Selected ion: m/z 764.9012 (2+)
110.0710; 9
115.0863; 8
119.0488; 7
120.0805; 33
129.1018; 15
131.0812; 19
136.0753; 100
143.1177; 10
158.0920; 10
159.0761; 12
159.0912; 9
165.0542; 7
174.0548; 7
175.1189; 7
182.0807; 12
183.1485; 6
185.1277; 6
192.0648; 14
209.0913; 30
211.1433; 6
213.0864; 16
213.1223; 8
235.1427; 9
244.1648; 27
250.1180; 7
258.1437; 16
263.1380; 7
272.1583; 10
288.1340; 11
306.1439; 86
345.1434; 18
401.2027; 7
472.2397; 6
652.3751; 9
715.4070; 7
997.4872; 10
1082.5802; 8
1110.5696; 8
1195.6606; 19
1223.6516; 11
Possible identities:
1. (cam)-TLEAVQDLLEQGR	likely
Observed mass: 1527.788 Da
Peak assignments:
y1	175.1189
y6	715.4070
b1	159.0761
b2	272.1583
b3	401.2027
b4	472.2397
y1-NH3	158.0920
a1	131.0812
a2	244.1648

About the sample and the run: Conditions of this sample: genotype: wild type. The sample was digested using trypsin. These are HCD spectra.